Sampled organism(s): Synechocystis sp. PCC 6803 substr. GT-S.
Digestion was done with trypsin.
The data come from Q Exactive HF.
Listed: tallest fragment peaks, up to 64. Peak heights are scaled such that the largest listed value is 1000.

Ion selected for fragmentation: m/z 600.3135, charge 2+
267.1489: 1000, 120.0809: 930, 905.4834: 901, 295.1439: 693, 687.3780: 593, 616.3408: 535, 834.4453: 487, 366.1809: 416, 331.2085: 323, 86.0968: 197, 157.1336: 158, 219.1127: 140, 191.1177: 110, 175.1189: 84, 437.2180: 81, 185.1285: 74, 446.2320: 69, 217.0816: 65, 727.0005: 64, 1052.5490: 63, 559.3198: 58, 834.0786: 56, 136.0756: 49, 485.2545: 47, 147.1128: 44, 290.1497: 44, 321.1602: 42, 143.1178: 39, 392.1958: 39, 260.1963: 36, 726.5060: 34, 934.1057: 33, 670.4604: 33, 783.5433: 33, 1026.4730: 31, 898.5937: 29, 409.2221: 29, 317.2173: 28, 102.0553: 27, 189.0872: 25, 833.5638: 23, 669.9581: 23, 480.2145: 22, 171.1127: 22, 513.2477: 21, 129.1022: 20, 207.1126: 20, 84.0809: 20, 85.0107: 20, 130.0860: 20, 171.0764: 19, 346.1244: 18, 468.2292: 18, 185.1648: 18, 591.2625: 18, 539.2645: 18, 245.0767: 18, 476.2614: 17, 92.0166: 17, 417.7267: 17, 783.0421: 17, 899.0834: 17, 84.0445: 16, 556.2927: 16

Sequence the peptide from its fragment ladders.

The precursor ion (m/z 600.3135, charge 2+) has a neutral mass of 1198.612 Da.

Beginning at water plus a proton (19.018), read the y ions from the C-terminus:
y1 175.1189: +156.1011 = R
y 331.2085: +156.0896 = a gap, perhaps R, or G + V
y 446.2320: +115.0235 = D
y 559.3198: +113.0878 = L/I
y 616.3408: +57.0210 = G
y 687.3780: +71.0372 = A
y 834.4453: +147.0673 = F
y 905.4834: +71.0381 = A
y 1052.5490: +147.0656 = F
Taking the last y ion from MH+ leaves 147.07 = F

We read the b series from the N-terminus, starting from a proton (1.007):
b2 295.1439: +294.1366 = maybe F + F
b3 366.1809: +71.0370 = A
b4 513.2477: +147.0668 = F

Together the steps give FFAFAGLD[gap 156.0896]R, with each open stretch written as its mass. L is written for L/I.

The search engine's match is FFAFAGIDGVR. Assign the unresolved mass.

156.0896: GV, 156.090 by calculation
Whole peptide: calculated 1198.613 Da, measured 1198.612.

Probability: 0.99
Peak assignments: y1 (175.1189), y3 (331.2085), y4 (446.2320), y5 (559.3198), y6 (616.3408), y7 (687.3780), y8 (834.4453), y8 2+ (417.7267), y9 (905.4834), y10 (1052.5490), b2 (295.1439), b3 (366.1809), b4 (513.2477), a2 (267.1489), a4 (485.2545), int GI-CO (143.1178), int GI (171.1127), int FA-CO (191.1177), int FA (219.1127), int AFA (290.1497), int FAFA (437.2180), imm(L/I) (86.0968), imm(F) (120.0809)